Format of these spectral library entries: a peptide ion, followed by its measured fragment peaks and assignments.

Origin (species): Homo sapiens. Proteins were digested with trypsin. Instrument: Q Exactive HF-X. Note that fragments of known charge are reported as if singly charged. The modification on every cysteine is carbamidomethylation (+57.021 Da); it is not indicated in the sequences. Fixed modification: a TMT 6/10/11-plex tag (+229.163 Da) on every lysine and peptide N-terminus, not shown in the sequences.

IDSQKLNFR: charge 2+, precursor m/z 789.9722
110.071 6
112.087 2 immonium R-17
114.128 2
120.081 2 immonium F
143.118 2
155.126 3
156.124 3
158.093 2 y1-17
158.130 2
158.136 3
173.150 4
175.119 15 y1
175.157 2
176.160 3
186.153 2
188.160 3
230.171 45 cleaved tag
248.182 3
285.157 2
315.260 7 a1
322.188 2 y2
343.255 6 b1
356.194 2
376.277 4
419.205 2 y3-17
436.232 2 y3
446.246 4
458.282 11 b2
473.330 2
483.812 3
490.279 5
515.819 2 b5^2
517.285 2
549.317 1 y4
572.360 2 b6^2
618.331 4
675.352 3
691.384 2
701.369 4
719.379 8
762.417 3
772.405 2
780.970 2 precursor-18^2
827.501 4
964.553 5
1104.641 3 y7-17
1121.666 24 y7
1192.739 2
1219.664 2 y8-17
1236.692 7 y8
1250.711 2
1257.760 5 b7
1349.775 3
1403.790 5
1404.827 3 b8
1405.793 9
1420.809 18
1421.830 6
1422.816 38
1424.821 2
1518.911 7
1544.890 3
1561.916 17
1578.941 100 precursor
ID confidence: 99%

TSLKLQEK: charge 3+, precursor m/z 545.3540
101.071 3 immonium Q
110.071 5
112.087 3
120.081 5
136.076 3
155.126 5
156.124 4
173.150 8
175.119 13
175.157 4
176.160 6
186.153 5
188.160 7
214.449 3
214.459 4
229.168 3
230.171 100 cleaved tag
273.213 3
301.208 5
301.245 6
303.224 4 a1
313.244 3
315.260 9
329.239 5
331.219 6 b1
343.256 8
376.277 23 y1
414.292 4
418.251 5 b2
429.267 4
441.267 6
447.315 6
473.330 4
505.320 8 y2
543.356 4 y5-18^2
558.310 6
633.379 6 y3
746.469 8 y4
747.486 5
888.594 8 b4
931.602 4
932.604 17
973.684 3
1061.662 3
1095.688 3
1129.739 4 b6
1230.780 3 a7
1236.690 5
1248.763 4
1258.781 5 b7
1272.645 3
1276.791 7
1303.840 7 y7
1305.788 5
1317.786 3
1319.792 17
1323.815 8
1325.808 8
1380.828 3
1404.884 9
1458.902 8
1461.920 9
1476.923 76
1479.930 35
ID confidence: 99%

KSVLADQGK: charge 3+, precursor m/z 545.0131
101.071 8 immonium Q
102.055 4
110.072 31
120.081 10
136.076 12
141.103 5
155.126 6
156.124 6
158.093 5
158.136 4
173.150 9
175.119 25
175.157 4
176.160 5
186.153 7
188.160 6
214.500 4
230.171 100 cleaved tag
248.181 7
273.213 4
301.209 10
313.245 5
330.271 4
376.277 23 y1
386.260 4
387.269 14 b3^2
430.271 5
433.298 18 y2
438.267 6
443.811 6 b4^2
479.832 4
485.330 4
487.308 4
500.259 5
539.667 4
559.435 7 a1
561.357 19 y3
566.327 9
567.815 4
587.431 8 b1
597.312 14
646.467 11 a2
674.462 24 b2
676.385 9 y4
745.536 46 a3
747.423 11 y5
773.531 4 b3
774.534 16
858.622 9
861.510 5
887.619 11
915.554 6
935.572 5
1047.611 4
1072.679 31 b6
1162.618 7
1179.647 4
1198.621 3
1201.740 5
1319.777 7
1416.917 6
1475.906 18
1477.912 32
1634.037 50
ID confidence: 99%

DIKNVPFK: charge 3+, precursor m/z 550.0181
110.071 14
120.081 5 immonium F
136.076 4
155.126 4
156.124 3
158.093 4
158.136 4
173.150 7
175.119 18
175.157 3
176.160 6
186.153 6
188.160 8
214.332 7
217.134 4
230.171 100 cleaved tag
248.181 7
273.213 6
313.244 4
315.261 3
343.255 4
345.198 28 b1
376.277 39 y1
386.260 4
430.286 7 a2
458.280 9 b2
463.270 7
476.284 11
523.345 15 y2
620.398 73 y3
656.467 3
658.415 4
719.467 6 y4
772.457 7
774.465 8
787.546 8 a3
815.540 30 b3
833.441 5
833.506 3 y5
843.531 8
845.539 8
871.527 17
901.588 27 a4
927.640 6
929.584 68 b4
1000.657 61 a5
1026.708 4
1028.653 23 b5
1057.668 5
1172.694 16
1190.768 4 y6
1244.777 4
1259.725 6
1303.852 14 y7
1332.782 3
1333.786 6
1418.881 5
1475.901 4
1490.926 51
1492.845 7
1493.934 19
1648.046 48 precursor
1975.244 7
1978.251 4
ID confidence: 99%

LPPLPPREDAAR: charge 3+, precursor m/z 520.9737
102.055 8 immonium E
110.072 14
112.087 6 immonium R-17
116.071 4
120.081 17
136.076 9
158.093 8 y1-17
159.092 18
173.150 5
175.120 37 y1
176.160 4
183.150 6
188.160 5
195.113 6
206.661 3
211.145 4
220.658 11
229.167 6
230.171 100 cleaved tag
247.198 29
248.182 4
265.119 3
273.213 5
308.197 7 internal PPL
315.260 23 a1
317.195 23 y3
343.255 66 b1
369.219 5
376.277 15
386.261 4
432.222 4 y4
440.306 8 b2
447.726 7 y8-17^2
456.239 7 y8^2
456.740 8 y8^2 isotope
460.262 4
487.309 4
505.319 6
561.264 3 y5
622.452 4 a4
634.362 6
646.327 10
650.446 10 b4
704.403 5
755.377 4
797.393 8 y7-17
851.440 4
894.446 7 y8-17
894.539 3
895.448 21
903.479 5
945.586 3
1017.559 3
1105.585 6
1121.609 12 y10
1131.654 5
1174.668 5
1201.639 11 y11-17
1219.666 50
1245.727 8
1260.695 4
1357.751 5
1404.789 14
1561.911 28
ID confidence: 99%

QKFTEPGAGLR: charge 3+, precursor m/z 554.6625
101.071 3 immonium Q
102.055 6 immonium E
110.072 19
112.087 4 immonium R-17
116.071 4
120.081 21 immonium F
136.076 9
143.118 5
155.082 3
155.126 4
156.124 4
158.093 9 y1-17
158.130 3
165.103 4
170.121 4
173.150 10
175.119 33 y1
175.157 4
176.160 6
184.119 5
186.154 6
188.160 6
212.630 8
219.637 3
226.119 3 internal PGA
229.168 3
230.171 100 cleaved tag
248.181 4
283.141 3 internal PGAG
313.245 4
330.235 4 a1
330.271 5
339.235 4
343.255 3
358.230 8 b1
367.230 30
376.277 15
386.261 4
438.268 19
447.314 3
509.341 10
537.335 5
570.337 29 y6
606.357 4
687.494 4 a2
715.488 4 b2
800.427 4 y8
834.563 7 a3
862.558 5 b3
935.611 4 a4
947.497 4 y9
963.605 7 b4
1064.654 8 a5
1092.649 20 b5
1246.724 13 b7
1289.766 4 a8
1304.757 5 y10
1317.761 6 b8
1347.723 8
1352.741 6
1374.782 10 b9
1504.850 33
1507.859 15
1661.976 48 precursor
ID confidence: 99%